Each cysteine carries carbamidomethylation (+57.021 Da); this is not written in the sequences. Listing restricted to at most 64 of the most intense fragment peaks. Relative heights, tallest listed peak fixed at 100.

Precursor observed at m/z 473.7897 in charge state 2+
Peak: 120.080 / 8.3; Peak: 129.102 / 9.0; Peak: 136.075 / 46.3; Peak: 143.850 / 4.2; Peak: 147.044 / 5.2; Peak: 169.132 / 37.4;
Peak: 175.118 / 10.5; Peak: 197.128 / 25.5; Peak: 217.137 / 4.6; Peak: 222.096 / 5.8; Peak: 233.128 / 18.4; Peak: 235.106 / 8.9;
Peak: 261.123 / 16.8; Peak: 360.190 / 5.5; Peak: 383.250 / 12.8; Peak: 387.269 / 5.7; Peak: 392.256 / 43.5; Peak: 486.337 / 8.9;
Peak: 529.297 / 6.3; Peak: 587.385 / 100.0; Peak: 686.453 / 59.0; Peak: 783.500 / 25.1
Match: YPVTVLVR 0.99
Modifications: none; Formula: C45H75N11O11; Monoisotopic mass: 945.5648 Da; Intensity explained: 89%; Bond coverage: 6 of 7; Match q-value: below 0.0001; Observed mass: 945.565 Da; Order taken from the database: L6-V7
Ions assigned: 136.075 [imm. Y], 169.132 [internal-PV-CO], 175.118 [y1], 197.128 [internal-PV], 233.128 [a2], 261.123 [b2], 360.190 [b3], 383.250 [y7-H2O++], 387.269 [y3], 392.256 [y7++], 486.337 [y4], 587.385 [y5], 686.453 [y6], 783.500 [y7]

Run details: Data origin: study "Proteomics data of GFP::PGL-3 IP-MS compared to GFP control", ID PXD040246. Origin (species): Caenorhabditis elegans. The sample: material: embryos; treatment: heat stress (26 °C); extract: GFP-Trap immunoprecipitation. Protease for the digest: trypsin. The instrument was Orbitrap Exploris 480, and the fragmentation method was HCD.